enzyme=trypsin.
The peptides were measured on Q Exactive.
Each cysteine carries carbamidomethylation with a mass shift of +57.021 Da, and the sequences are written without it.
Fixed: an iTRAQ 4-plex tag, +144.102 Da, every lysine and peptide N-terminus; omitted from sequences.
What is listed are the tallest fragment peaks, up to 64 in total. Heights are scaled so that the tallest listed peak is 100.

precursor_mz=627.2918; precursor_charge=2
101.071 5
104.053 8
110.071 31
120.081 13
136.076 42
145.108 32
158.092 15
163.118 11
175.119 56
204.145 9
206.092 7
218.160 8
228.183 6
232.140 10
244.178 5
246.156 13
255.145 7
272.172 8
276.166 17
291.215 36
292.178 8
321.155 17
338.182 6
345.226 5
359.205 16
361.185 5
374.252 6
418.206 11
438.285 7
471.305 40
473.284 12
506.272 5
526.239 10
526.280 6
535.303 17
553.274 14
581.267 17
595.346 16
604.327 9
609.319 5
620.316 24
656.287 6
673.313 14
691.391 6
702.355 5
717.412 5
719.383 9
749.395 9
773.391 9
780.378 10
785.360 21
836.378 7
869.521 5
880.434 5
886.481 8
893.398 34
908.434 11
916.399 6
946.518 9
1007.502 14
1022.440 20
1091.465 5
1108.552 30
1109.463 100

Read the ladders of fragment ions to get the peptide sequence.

Charge 2+ and m/z 627.2918 put the neutral mass of the precursor at 1252.569 Da.

The y ions, taken from the C-terminus, build up from water plus a proton (19.018):
y1 175.119: +156.101 = R
y2 338.182: +163.063 = Y
y4 526.239: +188.057 = perhaps G + M (order unknown)
y5 673.313: +147.074 = F
y6 836.378: +163.065 = Y
y7 893.398: +57.020 = G
y8 1022.440: +129.042 = E
The gap from the last y ion to the whole peptide (MH+) is 231.14, which corresponds to S with the terminal +144.10

In the b series, reading runs from the N-terminus and begins at a proton (1.007):
b1 232.140: +231.133 = S with the terminal +144.10
b2 361.185: +129.045 = E
b3 418.206: +57.021 = G
b4 581.267: +163.061 = Y
b6 785.360: +204.093 = perhaps F + G (order unknown)
b7 916.399: +131.039 = M
Beyond the last b ion, up to the whole peptide (MH+, less water): 319.17 = perhaps R + Y (order unknown)

From b 785.360, y 526.239 and the neutral mass: 57.02 = G

The match is SEGYFGMYR (calculated mass 1252.567 Da).

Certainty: 0.99
Assigned peaks: imm. M 104.053; imm. F 120.081; imm. Y 136.076; tag ion 145.108; y1-NH3 158.092; y1 175.119; a1 204.145; b1 232.140; y2-NH3 321.155; y2 338.182; b2 361.185; b3 418.206; y4 526.239; a4 553.274; b4 581.267; y5-NH3 656.287; y5 673.313; b6 785.360; y6 836.378; y7 893.398; b7 916.399; y8 1022.440